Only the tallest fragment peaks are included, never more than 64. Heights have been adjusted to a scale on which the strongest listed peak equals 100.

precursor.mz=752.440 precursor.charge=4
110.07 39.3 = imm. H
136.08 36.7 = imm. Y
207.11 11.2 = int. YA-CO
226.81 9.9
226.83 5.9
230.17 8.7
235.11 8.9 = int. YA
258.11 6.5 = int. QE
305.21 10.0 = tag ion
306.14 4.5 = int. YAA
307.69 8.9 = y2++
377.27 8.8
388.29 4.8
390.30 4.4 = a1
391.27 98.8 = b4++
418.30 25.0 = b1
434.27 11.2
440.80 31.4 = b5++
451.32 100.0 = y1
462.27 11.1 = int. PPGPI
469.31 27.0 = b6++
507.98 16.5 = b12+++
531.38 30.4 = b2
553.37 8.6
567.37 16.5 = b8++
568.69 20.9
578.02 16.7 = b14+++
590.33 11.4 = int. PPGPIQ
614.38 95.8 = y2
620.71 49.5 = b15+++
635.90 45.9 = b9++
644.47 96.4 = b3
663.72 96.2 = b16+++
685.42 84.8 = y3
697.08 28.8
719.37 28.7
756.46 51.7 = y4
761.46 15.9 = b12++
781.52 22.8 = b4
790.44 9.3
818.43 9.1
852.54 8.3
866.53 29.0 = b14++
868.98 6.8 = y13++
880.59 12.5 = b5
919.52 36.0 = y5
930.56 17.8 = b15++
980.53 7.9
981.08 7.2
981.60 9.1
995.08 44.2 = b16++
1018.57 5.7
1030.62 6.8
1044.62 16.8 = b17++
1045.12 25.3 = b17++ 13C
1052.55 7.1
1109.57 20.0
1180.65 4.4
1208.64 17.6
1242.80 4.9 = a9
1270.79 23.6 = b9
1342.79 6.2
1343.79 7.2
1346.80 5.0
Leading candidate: (+304.21)-LILHVGPVHPPGPIQEVYAAYK(+304.21) 0.99
Matched intensity: 83%
Protein's organism: Bdellovibrio bacteriovorus
Neutral mass: 3005.731 Da
Order not fixed by the main ion series: P7-V8, P10-G12, P13-I14

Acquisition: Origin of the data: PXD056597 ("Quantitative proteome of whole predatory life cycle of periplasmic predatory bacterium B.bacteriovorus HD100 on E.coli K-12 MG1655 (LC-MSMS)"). Origin (species): Bdellovibrio bacteriovorus HD100. Conditions of this sample: strain: HD100 and K-12 MG1655; material: cell pellet; genotype: wild type; medium: Ca/HEPES buffer. Peptides were generated by digestion with trypsin. The instrument in this experiment was Orbitrap Fusion Lumos.